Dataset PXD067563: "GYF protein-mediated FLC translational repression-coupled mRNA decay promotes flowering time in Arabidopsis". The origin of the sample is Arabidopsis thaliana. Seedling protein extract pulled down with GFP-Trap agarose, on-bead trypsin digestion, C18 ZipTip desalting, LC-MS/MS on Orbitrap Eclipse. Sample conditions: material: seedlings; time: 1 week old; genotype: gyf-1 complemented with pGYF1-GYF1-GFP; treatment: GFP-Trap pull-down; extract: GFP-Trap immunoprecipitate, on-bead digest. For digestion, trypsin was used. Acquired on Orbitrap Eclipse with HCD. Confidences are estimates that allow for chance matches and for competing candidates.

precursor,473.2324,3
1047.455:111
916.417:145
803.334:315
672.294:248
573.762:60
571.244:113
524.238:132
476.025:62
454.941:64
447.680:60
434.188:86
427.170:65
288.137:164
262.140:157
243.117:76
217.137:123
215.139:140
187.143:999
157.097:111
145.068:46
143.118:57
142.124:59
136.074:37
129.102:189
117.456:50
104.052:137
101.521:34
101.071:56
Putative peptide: TIGVMIMTHGDDK
Conf.: very strong
Elemental formula: C59H100N16O20S2 | Theoretical neutral mass: 1416.6741 Da | Precursor mass error: +0.9 ppm | Bonds covered: 9 of 12 | Order taken from the database: T1-I2, G10-D11, D12-K13
Fragment annotation: a2+ at 187.143, y7+ at 803.334, y6+ at 672.294, y1-H2O+ at 129.102, int. GVM at 288.137, y2+ at 262.140, y8+ at 916.417, b2+ at 215.139, imm(M) at 104.052, y9++ at 524.238, y5+ at 571.244, y9+ at 1047.455, int. GV at 157.097, y4+ at 434.188, y10++ at 573.762